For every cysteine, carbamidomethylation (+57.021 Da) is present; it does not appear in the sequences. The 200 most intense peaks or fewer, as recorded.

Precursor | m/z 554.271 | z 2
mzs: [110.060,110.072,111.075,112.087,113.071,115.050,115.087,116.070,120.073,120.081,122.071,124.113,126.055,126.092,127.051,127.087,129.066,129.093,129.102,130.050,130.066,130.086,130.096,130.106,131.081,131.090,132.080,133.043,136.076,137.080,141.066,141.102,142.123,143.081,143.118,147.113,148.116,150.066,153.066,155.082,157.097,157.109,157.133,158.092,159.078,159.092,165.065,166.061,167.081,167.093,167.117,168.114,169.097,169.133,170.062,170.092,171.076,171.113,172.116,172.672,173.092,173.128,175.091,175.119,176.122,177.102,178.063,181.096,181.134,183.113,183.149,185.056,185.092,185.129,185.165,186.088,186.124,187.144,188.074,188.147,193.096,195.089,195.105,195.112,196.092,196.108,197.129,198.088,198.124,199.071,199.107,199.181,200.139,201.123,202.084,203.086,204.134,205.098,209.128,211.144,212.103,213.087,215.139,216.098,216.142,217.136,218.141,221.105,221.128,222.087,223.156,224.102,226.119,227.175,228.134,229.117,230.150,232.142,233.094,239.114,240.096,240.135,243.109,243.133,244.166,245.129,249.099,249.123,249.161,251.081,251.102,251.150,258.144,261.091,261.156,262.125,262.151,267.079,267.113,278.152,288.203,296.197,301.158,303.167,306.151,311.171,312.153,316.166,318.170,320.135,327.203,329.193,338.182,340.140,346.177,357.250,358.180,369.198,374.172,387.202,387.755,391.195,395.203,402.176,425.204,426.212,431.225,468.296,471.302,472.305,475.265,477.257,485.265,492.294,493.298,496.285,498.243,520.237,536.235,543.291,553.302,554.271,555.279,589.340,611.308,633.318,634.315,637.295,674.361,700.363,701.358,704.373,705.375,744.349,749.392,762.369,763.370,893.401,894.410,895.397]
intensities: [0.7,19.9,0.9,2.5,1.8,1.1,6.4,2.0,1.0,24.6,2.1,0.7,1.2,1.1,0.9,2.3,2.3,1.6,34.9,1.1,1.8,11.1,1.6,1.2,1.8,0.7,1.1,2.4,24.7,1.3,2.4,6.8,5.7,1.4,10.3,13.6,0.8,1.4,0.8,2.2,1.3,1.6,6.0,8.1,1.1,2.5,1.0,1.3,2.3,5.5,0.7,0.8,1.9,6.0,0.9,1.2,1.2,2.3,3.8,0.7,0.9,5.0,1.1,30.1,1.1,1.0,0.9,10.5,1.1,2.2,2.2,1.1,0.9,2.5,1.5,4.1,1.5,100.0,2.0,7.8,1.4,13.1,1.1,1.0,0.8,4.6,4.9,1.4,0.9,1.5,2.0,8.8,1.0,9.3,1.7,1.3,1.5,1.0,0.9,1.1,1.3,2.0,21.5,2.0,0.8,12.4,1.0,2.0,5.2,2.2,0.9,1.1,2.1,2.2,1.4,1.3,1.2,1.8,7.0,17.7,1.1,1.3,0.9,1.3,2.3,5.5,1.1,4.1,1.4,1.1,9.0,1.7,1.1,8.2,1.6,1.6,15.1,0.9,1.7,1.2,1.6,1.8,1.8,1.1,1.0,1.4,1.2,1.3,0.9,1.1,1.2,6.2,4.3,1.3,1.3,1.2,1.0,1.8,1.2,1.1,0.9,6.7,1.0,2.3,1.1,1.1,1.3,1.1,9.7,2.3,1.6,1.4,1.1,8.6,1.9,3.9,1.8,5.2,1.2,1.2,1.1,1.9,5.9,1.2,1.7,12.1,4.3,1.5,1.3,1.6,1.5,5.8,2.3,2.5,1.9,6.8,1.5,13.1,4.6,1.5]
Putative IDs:
* TIMEIEESR [99%]
Mods: none; Calculated mass: 1106.5278 Da; Intensity explained: 31%; Bond coverage: 7 of 8; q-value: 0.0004; Protein: Inhibitor of Bruton tyrosine kinase (IBTK, Q9P2D0); Position in protein: 1124-1132; Neutral mass: 1106.527 Da
Interpreted peaks:
175.119	y1
262.151	y2
391.195	y3
520.237	y4
633.318	y5
762.369	y6
893.401	y7
215.139	b2
346.177	b3
157.109	y1-H2O
158.092	y1-NH3
374.172	y3-NH3
744.349	y6-H2O
197.129	b2-H2O
187.144	a2
554.271	precursor++
112.087	R-NH3 immonium
176.122	y1 isotope
188.147	a2 isotope
216.142	b2 isotope
763.370	y6 isotope
894.410	y7 isotope

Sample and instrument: Derived from Homo sapiens. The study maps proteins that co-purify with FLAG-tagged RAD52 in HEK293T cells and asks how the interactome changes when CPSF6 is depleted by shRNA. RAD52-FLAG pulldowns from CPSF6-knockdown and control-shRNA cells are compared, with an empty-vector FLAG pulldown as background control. Protease: trypsin. Mass spectrometer Q Exactive, fragmentation HCD.